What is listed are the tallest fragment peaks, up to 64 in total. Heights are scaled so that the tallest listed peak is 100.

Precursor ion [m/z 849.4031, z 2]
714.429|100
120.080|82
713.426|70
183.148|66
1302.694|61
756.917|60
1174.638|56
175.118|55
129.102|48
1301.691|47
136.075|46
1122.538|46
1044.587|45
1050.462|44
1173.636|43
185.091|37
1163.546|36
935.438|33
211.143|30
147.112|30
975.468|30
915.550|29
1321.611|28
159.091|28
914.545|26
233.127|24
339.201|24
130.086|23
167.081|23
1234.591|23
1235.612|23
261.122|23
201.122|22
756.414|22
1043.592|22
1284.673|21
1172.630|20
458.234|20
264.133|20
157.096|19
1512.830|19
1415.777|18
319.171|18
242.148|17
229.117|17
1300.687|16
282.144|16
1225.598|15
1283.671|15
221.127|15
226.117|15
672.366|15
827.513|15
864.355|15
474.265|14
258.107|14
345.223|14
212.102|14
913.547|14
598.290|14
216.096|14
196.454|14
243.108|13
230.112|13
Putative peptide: FTQSALDC[Carbamidomethyl]MAVEVAR (very high)
Precursor mass error: +0.2 ppm; Backbone bonds with an ion: 8 of 14; Protein: Dynactin subunit 1 (DCTN1, A0A671VQY2); Protein positions: 753-767; Order taken from the database: F1-Q3, C8-V11, V13-A14
Peak identities: 120.080 imm. F | 175.118 y1+ | 221.127 a2+ | 345.223 y3+ | 474.265 y4+ | 935.438 y8+ | 1050.462 y9+ | 1163.546 y10+ | 1234.591 y11+ | 1321.611 y12+

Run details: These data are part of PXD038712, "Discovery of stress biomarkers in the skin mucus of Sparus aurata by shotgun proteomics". The sample analysed here came from Sparus aurata. Sample details: material: skin mucus; treatment: hypoxia. The peptides result from digestion with trypsin. The instrument used was Q Exactive.